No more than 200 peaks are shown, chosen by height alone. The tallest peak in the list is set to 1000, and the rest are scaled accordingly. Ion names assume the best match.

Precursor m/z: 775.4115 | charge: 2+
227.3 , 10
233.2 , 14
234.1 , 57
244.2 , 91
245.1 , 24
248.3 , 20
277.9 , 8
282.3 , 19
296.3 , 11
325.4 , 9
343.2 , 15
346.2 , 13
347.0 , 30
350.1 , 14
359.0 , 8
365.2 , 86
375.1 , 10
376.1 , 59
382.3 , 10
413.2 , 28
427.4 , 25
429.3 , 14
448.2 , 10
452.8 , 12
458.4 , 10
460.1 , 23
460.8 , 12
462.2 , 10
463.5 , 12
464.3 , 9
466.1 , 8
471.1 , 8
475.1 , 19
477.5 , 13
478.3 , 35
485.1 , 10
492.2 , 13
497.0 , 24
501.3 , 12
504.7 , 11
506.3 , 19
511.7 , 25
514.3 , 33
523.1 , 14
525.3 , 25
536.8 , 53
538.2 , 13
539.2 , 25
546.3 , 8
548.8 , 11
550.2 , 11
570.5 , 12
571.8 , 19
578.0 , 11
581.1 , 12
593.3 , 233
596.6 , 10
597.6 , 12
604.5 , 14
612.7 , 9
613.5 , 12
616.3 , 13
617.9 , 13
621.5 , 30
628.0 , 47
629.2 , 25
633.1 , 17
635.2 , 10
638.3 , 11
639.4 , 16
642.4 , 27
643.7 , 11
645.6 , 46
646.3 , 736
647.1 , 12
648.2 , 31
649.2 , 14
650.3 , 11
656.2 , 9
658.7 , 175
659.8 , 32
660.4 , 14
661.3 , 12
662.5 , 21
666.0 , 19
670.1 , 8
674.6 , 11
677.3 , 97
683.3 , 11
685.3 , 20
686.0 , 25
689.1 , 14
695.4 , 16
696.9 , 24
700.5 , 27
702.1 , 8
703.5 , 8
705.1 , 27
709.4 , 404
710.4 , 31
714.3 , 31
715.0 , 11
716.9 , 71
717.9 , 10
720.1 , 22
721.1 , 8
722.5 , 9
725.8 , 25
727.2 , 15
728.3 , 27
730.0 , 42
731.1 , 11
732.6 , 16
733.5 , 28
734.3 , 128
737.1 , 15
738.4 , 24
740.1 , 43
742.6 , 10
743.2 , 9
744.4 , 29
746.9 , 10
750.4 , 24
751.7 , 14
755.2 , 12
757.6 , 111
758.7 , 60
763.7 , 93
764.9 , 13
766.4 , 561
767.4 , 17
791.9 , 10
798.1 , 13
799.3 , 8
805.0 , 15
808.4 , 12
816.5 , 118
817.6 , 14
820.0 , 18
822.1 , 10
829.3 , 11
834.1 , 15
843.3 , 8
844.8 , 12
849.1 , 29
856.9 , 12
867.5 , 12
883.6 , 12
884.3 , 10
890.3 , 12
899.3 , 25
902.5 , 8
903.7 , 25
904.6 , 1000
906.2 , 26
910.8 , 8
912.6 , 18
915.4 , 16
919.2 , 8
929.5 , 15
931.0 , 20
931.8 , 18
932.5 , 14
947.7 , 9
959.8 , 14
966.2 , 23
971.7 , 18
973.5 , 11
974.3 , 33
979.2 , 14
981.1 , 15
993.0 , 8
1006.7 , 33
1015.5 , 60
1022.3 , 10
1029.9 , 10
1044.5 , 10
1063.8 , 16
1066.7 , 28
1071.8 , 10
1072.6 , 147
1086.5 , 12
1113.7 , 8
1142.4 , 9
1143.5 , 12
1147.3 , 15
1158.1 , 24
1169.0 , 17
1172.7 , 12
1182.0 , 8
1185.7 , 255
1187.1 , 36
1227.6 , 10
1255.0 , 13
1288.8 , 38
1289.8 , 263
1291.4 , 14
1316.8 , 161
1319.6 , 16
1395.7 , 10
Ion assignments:
234.1 → y2 +TN
365.2 → y3 +M
646.3 → y6 +PAL
816.5 → y8 +GL
621.5 → b3 +(+229.16)-FED
734.3 → b4 +I
904.6 → b6 +GL
1072.6 → b8 +PA
1185.7 → b9 +L
1316.8 → b10 +M
593.3 → a3
1288.8 → a10
766.4 → p-H2O^2
817.6 → y8 13C
Match: (+229.16)-FEDIGLPALMTN
Confidence: 99%
Modified residues: a TMT 6/10/11-plex tag on the N-terminus; Share of listed intensity explained: 45%; Backbone bonds with an ion: 6 of 11; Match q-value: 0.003; Protein: Cullin 1 (PAPYR_2292, A0ABQ8UQZ9); Taxon: Paratrimastix pyriformis; Neutral mass: 1548.808 Da; Specificity: one end was not made by the enzyme; Order not fixed by the main ion series: F1-D3, G5-L6, P7-A8, T11-N12

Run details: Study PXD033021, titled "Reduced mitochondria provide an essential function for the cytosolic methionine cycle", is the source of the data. Organism of origin: Paratrimastix pyriformis. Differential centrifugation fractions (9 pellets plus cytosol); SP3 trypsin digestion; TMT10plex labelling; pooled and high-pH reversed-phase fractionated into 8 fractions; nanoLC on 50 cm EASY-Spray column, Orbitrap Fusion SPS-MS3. The sample: material: cells; tmt channels: differential centrifugation subcellular fractions (LOPIT). enzyme=trypsin. Run on Orbitrap Fusion, fragmented with CID. Fragment m/z values are accurate only to about 0.5.